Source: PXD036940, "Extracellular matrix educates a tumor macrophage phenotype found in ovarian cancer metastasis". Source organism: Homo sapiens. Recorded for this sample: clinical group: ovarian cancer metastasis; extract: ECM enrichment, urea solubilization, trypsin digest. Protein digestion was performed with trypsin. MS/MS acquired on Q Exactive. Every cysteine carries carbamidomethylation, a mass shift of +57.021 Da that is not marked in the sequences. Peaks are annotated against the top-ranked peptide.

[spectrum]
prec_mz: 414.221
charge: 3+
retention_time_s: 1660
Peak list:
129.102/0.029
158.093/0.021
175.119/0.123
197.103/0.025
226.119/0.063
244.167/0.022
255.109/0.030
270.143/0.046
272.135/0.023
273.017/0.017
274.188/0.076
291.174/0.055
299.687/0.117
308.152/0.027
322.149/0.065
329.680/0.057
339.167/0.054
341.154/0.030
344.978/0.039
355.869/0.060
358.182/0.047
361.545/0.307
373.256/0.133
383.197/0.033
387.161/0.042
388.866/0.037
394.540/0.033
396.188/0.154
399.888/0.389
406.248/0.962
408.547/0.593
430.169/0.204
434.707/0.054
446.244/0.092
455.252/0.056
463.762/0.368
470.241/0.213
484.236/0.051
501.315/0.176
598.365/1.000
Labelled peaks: 175.119 is y1 +R, 274.188 is y2 +V, 373.256 is y3 +V, 501.315 is y4 +Q, 598.365 is y5 +P, 299.687 is y5^2, 406.248 is y7^2 +GR, 463.762 is y8^2 +D, 361.545 is y9^3 +R, 430.169 is b3 +(+43.01)-DRD, 322.149 is b5^2 +GR, 434.707 is b7^2 +PQ, 484.236 is b8^2 +V, 158.093 is y1-17, 291.174 is y5-17^2, 455.252 is y8-17^2, 408.547 is p-17^3, 226.119 is int PQ, 272.135 is int RD
Rank 1: (+43.01)-DRDGRPQVVR - 80%
Neutral mass: 1239.641 Da